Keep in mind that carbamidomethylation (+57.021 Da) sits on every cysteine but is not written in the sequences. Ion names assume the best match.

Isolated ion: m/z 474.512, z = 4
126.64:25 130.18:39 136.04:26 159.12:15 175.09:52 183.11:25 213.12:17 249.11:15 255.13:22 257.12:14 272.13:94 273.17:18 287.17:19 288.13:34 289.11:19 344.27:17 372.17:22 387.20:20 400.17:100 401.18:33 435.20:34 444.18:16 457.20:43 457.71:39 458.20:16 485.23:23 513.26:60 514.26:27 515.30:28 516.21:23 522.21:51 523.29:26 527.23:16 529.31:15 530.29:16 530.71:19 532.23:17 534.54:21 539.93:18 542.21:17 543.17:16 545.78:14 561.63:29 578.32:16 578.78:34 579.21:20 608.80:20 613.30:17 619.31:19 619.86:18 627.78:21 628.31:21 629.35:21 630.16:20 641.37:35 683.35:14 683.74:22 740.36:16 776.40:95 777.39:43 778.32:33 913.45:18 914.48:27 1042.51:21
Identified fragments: 400.17 b3, 776.40 y6, 272.13 b2, 513.26 b4, 175.09 y1, 522.21 y8 2+, 777.39 y6 iso1, 457.20 y7 2+, 641.37 b5, 288.13 y2, 578.78 y9 2+, 401.18 b3 iso1, 515.30 y4, 514.26 b4 iso1, 485.23 a4, 255.13 b2-NH3, 372.17 a3, 629.35 y5, 627.78 y10 2+, 1042.51 y8, 387.20 y3, 913.45 y7, 613.30 a5, 542.21 y13 3+, 740.36 b6, 257.12 b4 2+
Sequence: RDQLQVLEHFNQVLR (near certain, 99%)
PTMs: none
Calculated monoisotopic mass: 1894.0173 Da
Bonds covered: 13 of 14
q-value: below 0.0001
From protein: Ribonuclease, Rne/Rng family (Tery_0483, Q118Y5)
Residues: 346-360
Taxon: Trichodesmium erythraeum
Measured neutral mass: 1894.019 Da
Stretches of unproven order: R1-D2

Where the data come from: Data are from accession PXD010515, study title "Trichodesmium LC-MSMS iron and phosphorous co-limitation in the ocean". The sample under study is from Trichodesmium erythraeum IMS101. Proteins extracted, embedded in polyacrylamide tube gel, reduced, alkylated, trypsin digested, peptides extracted; label-free LC-MS/MS on Orbitrap Fusion. Experimental condition: strain: IMS101. Peptides were produced with trypsin as the protease. The experiment used Orbitrap Fusion as its mass spectrometer. Fragment tolerance: 0.5 m/z.